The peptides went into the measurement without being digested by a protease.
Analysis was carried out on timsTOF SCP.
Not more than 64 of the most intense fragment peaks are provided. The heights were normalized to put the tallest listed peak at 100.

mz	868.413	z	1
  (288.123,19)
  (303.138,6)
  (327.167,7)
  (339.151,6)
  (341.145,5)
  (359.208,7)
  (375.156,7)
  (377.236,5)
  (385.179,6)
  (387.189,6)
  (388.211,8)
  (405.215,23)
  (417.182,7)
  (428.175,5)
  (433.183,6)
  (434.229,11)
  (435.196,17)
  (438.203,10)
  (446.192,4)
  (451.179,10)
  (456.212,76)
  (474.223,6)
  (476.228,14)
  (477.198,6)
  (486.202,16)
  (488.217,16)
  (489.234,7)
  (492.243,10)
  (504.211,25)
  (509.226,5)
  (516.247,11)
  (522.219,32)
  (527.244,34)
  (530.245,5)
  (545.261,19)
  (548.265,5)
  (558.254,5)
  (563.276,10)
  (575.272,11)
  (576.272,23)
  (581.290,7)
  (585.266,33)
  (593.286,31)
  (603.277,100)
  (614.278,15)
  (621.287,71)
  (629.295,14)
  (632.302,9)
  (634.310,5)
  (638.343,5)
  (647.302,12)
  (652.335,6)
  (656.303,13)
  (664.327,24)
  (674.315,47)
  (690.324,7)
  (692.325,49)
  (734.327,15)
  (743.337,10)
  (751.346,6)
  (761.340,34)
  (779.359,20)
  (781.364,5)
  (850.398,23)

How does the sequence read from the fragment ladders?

The precursor m/z of 868.413 at charge 1+ translates to a neutral mass of 867.406 Da.

y series from the C-terminal end, starting value H2O + H+ (19.018):
y(n) 434.229: +415.211 = residues left unassigned
y(n) 581.290: +147.061 = F
y(n) 652.335: +71.045 = A
y(n) 781.364: +129.029 = E
Interval from the last y ion to the full peptide (MH+): 87.05 = S

The b ions, taken from the N-terminus, build up from a proton (1.007):
b(n) 288.123: +287.116 = a gap (could be T + W, in either order)
b(n) 435.196: +147.073 = F
b(n) 522.219: +87.023 = S
b(n) 621.287: +99.068 = V
b(n) 692.325: +71.038 = A
b(n) 779.359: +87.034 = S
MH+ minus water minus the last b ion: 71.04 = A

The peptide assignment is SEAFSVASA, for which the calculated mass is 867.397 Da.

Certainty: 99%
Fragment matches: 288.123 b3, 405.215 AFSV internal, 417.182 b4-H2O, 434.229 y5, 435.196 b4, 504.211 b5-H2O, 522.219 b5, 563.276 y6-H2O, 581.290 y6, 593.286 a6, 603.277 b6-H2O, 621.287 b6, 634.310 y7-H2O, 652.335 y7, 664.327 a7, 674.315 b7-H2O, 692.325 b7, 761.340 b8-H2O, 779.359 b8, 781.364 y8, 850.398 precursor-H2O